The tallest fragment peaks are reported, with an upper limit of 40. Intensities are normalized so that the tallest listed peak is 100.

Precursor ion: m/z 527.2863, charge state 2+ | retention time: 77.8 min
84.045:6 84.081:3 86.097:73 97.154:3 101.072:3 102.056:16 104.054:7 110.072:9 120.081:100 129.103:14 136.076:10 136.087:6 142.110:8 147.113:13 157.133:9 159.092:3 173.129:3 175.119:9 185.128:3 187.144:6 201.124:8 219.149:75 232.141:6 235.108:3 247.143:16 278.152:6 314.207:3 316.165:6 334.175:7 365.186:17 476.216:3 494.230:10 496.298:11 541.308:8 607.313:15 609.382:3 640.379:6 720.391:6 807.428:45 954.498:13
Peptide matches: {"VFSLIESMK": "high, 99%"}
Modified residues: none | Molecular formula: C48H80N10O14S | Backbone bonds with an ion: 8 of 8 | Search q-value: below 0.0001 | Order taken from the database: none
Fragment annotation: 84.045 (imm. E-18) | 84.081 (imm. K-17) | 86.097 (imm. L/I) | 102.056 (imm. E) | 104.054 (imm. M) | 120.081 (imm. F) | 129.103 (y1-18) | 147.113 (y1) | 173.129 (int(SL-28)) | 201.124 (int(SL)) | 219.149 (a2) | 235.108 (int(FS)) | 247.143 (b2) | 278.152 (y2) | 314.207 (int(SLI)) | 316.165 (b3-18) | 334.175 (b3) | 365.186 (y3) | 476.216 (y4-18) | 494.230 (y4) | 607.313 (y5) | 720.391 (y6) | 807.428 (y7) | 954.498 (y8)

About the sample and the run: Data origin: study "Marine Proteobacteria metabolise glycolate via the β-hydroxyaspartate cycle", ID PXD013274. This sample is of Paracoccus denitrificans PD1222 origin. Sample details: strain: PD1222; material: cells; time: mid-exponential phase; extract: SDS lysate, tryptic peptides (SP3). Proteolysis: trypsin. Recorded on Q Exactive.